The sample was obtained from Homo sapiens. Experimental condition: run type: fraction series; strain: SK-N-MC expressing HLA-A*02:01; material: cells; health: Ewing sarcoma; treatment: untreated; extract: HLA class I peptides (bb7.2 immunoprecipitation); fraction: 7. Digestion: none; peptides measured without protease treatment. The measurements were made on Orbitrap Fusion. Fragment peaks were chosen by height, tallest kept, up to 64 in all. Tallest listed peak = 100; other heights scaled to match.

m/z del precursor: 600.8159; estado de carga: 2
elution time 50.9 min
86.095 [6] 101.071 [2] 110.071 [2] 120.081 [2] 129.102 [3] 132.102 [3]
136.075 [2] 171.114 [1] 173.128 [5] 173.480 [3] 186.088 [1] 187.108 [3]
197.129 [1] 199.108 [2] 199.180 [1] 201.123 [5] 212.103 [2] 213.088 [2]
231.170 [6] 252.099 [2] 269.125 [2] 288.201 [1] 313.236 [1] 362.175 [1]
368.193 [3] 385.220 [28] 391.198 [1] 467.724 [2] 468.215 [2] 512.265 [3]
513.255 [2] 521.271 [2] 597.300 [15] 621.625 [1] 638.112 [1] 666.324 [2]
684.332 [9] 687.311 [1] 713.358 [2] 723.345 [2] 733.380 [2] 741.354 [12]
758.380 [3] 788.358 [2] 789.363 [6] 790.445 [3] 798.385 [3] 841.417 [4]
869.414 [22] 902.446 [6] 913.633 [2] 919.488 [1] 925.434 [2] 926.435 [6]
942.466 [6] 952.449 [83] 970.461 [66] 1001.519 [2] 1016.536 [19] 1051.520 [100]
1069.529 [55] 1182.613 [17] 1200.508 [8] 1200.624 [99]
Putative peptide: RLDPDSGQTVL
Assignment confidence: confident, 99%
Modifications: none
Precursor error: +2.2 ppm
Explained intensity: 81%
Bond coverage: 7 of 10
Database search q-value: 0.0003
Species: Homo sapiens
Residues whose order the peaks leave open: R1-D3, P4-D5
Fragment ions: 86.10 (Imm-L/I) | 101.07 (Imm-Q) | 132.10 (y1) | 173.13 (TV-CO internal) | 186.09 (GQ internal) | 201.12 (TV internal) | 213.09 (DP internal) | 231.17 (y2) | 362.18 (b7-H2O++) | 368.19 (b3-NH3) | 385.22 (b3) | 597.30 (b5) | 666.32 (b6-H2O) | 684.33 (b6) | 713.36 (a7) | 723.35 (b7-H2O) | 741.35 (b7) | 841.42 (a8) | 869.41 (b8) | 942.47 (a9) | 952.45 (b9-H2O) | 970.46 (b9) | 1051.52 (b10-H2O) | 1069.53 (b10) | 1200.62 (p)